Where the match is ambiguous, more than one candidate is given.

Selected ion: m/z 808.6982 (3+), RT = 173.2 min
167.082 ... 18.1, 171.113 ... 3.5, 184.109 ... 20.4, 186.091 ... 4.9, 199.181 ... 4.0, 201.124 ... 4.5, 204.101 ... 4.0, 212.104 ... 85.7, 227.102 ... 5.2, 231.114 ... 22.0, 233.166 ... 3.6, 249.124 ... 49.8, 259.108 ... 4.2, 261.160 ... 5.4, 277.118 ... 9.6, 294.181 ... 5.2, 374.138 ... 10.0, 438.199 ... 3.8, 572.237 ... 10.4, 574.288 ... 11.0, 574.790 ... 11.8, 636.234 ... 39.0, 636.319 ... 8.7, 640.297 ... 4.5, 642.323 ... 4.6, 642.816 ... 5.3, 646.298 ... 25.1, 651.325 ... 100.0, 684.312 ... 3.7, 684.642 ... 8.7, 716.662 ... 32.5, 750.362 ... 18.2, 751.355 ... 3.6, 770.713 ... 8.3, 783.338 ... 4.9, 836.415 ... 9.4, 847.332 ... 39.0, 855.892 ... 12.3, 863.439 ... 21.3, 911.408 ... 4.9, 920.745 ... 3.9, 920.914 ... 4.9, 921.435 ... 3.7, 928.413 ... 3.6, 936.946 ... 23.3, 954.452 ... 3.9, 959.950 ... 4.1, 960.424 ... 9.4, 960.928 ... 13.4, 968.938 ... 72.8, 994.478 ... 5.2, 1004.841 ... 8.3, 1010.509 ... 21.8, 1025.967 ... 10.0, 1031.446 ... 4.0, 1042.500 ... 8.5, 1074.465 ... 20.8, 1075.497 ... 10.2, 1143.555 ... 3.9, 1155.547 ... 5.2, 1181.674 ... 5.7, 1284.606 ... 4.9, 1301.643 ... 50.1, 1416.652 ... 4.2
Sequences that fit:
1) EFPNPEM[Oxidation]FDPGHFLNGNGNFK, 0.99
Modified residues: oxidation on M7
Molecular formula: C110H150N28O33S
Calculated monoisotopic mass: 2423.0641 Da
Matched intensity: 72%
Source protein: Cytochrome P450 2C29 (Cyp2c29, Q64458)
Protein's organism: Mus musculus
Precursor neutral mass: 2423.073 Da
Stretches of unproven order: E1-F2, P5-E6, M7-F8, P10-G11, G16-N19, F20-K21
Fragment assignments:
184.109 → internal-PN-CO
212.104 → internal-PN
227.102 → internal-PE
233.166 → internal-FL-CO
249.124 → a2
259.108 → b2-H2O
261.160 → internal-FL
277.118 → b2
294.181 → y2
374.138 → internal-PEM[Oxidation]
438.199 → internal-PNPE
574.288 → y10(2+)
574.790 → y10(2+) 13C
636.234 → internal-PEM[Oxidation]FD
636.319 → y6
642.816 → y12-NH3(2+)
651.325 → y12(2+)
684.312 → y18(3+)
684.642 → y18(3+) 13C
716.662 → y19(3+)
750.362 → y7
855.892 → y15(2+)
863.439 → y8
911.408 → y16-H2O(2+)
936.946 → y17-CH4SO(2+)
960.424 → y17-NH3(2+)
960.928 → y17-NH3(2+) 13C
968.938 → y17(2+)
1010.509 → y9
1025.967 → y18(2+)
1284.606 → y12-NH3
1301.643 → y12
1416.652 → y13

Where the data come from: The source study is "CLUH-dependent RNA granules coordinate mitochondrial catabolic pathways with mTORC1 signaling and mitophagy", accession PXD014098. Source species: Mus musculus. Conditions of this sample: material: primary hepatocytes; genotype: liver-specific Cluh knockout. Digestion protease: trypsin. MS instrument: Q Exactive | fragmentation: HCD.